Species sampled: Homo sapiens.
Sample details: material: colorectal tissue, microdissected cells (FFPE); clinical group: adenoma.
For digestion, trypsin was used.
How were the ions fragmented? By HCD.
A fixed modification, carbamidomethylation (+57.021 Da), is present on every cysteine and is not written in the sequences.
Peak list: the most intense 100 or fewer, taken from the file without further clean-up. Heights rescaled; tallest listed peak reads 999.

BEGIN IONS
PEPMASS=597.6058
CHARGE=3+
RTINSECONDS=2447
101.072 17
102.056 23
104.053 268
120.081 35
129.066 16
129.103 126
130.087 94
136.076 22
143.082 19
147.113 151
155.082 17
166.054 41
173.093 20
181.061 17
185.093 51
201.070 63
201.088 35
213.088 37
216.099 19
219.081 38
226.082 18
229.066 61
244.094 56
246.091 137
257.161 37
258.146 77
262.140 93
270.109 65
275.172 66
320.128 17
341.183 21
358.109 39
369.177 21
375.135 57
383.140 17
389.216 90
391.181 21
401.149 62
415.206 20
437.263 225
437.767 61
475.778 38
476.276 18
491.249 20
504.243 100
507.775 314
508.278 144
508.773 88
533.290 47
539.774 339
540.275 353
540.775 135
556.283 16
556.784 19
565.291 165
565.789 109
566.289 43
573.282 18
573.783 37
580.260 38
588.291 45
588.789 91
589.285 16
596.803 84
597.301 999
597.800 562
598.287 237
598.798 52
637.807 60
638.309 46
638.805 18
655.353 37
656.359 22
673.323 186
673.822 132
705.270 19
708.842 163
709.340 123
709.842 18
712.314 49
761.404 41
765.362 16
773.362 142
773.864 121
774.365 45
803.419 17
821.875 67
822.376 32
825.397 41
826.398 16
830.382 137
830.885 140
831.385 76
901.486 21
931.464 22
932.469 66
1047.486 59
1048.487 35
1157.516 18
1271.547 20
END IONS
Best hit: MNEAAEEDRQLN(deam)NQK
Match confidence: 95%
PTMs: deamidation on N12; Elemental formula: C70H115N23O30S; Monoisotopic mass: 1789.7901 Da; Bond coverage: 11 of 14; Protein's organism: Homo sapiens; Measured neutral mass: 1789.796 Da; Order not shown by the fragments: E7-D8, R9-L11
Peaks accounted for:
imm. M	104.053
y11 2+	673.323
y12 2+	708.842
y1	147.113
y13 2+	773.362
y14 2+ iso1	830.885
b2	246.091
y14 2+	830.382
y11 2+ iso1	673.822
y1-H2O	129.103
y12 2+ iso1	709.340
y13 2+ iso1	773.864
y4	504.243
y1-NH3	130.087
y3	389.216
y2-NH3	258.146
y14 2+ iso2	831.385
y14-NH3 2+	821.875
y2	275.172
b2-NH3	229.066
y10 2+	637.807
b3	375.135
y10 2+ iso1	638.309
y13 2+ iso2	774.365
b3-NH3	358.109
y2-H2O	257.161
y14-NH3 2+ iso1	822.376
imm. E	102.056
y7	901.486
y10 2+ iso2	638.805
y12 2+ iso2	709.842
y9 2+	573.282
imm. Q	101.072